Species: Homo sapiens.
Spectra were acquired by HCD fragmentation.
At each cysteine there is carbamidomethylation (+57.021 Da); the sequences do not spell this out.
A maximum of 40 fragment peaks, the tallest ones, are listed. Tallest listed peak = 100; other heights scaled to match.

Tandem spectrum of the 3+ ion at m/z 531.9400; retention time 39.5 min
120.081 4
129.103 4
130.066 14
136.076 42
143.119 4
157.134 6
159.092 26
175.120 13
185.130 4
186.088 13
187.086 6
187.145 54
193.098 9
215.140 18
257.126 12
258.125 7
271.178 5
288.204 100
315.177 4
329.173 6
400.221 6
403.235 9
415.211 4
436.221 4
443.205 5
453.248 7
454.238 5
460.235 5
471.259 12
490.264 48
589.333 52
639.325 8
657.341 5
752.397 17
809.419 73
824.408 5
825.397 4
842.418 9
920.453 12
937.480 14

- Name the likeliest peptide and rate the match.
  TLGQAWQGYVSDIR - very high

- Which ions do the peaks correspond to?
  175.120 y1 +R
288.204 y2 +I
403.235 y3 +D
490.264 y4 +S
589.333 y5 +V
752.397 y6 +Y
809.419 y7 +G
937.480 y8 +Q
215.140 b2 +TL
400.221 b4 +GQ
471.259 b5 +A
657.341 b6 +W
842.418 b8 +QG
271.178 y2-NH3
920.453 y8-NH3
460.235 y8-H2O 2+
453.248 b5-H2O
639.325 b6-H2O
824.408 b8-H2O
825.397 b8-NH3
187.145 a2
186.088 internal-GQ
257.126 internal-GQA
258.125 internal-AW
443.205 internal-GQAW
136.076 immonium Y
159.092 immonium W

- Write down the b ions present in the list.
  b2, b4, b5, b6 and b8.

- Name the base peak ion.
  The ion at m/z 288.204 is y2, corresponding to the last 2 residues (IR), charge 1+.